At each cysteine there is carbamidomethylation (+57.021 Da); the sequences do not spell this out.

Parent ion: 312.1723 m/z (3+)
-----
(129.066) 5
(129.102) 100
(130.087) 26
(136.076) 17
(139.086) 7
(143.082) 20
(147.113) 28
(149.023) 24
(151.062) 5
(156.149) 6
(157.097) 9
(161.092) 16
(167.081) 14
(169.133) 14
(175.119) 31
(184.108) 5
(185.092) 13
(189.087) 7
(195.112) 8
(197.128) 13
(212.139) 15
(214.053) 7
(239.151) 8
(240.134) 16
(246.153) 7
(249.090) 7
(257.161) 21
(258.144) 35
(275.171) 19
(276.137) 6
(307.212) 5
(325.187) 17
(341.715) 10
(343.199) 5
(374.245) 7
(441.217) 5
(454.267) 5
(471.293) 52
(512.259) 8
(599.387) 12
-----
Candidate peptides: {"STM(+15.99)KPVQK": "very high"}
PTMs: oxidation on M3
Chemical formula: C39H71N11O13S
Theoretical neutral mass: 933.4954 Da
Precursor mass error: -0.3 ppm
Cleavages seen: 5 of 7
Protein match: Endoplasmic reticulum chaperone BiP (Hspa5, P20029)
Species: Mus musculus
Fragment annotation:
-----
(129.066) 5 = ?
(129.102) 100 = y1-H2O
(130.087) 26 = y1-NH3
(136.076) 17 = ?
(139.086) 7 = ?
(143.082) 20 = ?
(147.113) 28 = y1
(149.023) 24 = ?
(151.062) 5 = ?
(156.149) 6 = ?
(157.097) 9 = ?
(161.092) 16 = a2
(167.081) 14 = ?
(169.133) 14 = ?
(175.119) 31 = ?
(184.108) 5 = ?
(185.092) 13 = ?
(189.087) 7 = b2
(195.112) 8 = ?
(197.128) 13 = ?
(212.139) 15 = ?
(214.053) 7 = ?
(239.151) 8 = ?
(240.134) 16 = ?
(246.153) 7 = ?
(249.090) 7 = ?
(257.161) 21 = y2-H2O
(258.144) 35 = y2-NH3
(275.171) 19 = y2
(276.137) 6 = ?
(307.212) 5 = ?
(325.187) 17 = internal PVQ
(341.715) 10 = ?
(343.199) 5 = ?
(374.245) 7 = ?
(441.217) 5 = ?
(454.267) 5 = y4-NH3
(471.293) 52 = y4
(512.259) 8 = ?
(599.387) 12 = y5
-----

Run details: The sample was obtained from Mus musculus. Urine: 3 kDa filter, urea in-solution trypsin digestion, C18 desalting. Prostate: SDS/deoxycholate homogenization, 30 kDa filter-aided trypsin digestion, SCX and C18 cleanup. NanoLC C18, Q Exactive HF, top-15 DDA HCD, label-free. Peptides were produced with trypsin as the protease. For these spectra the fragmentation method was HCD.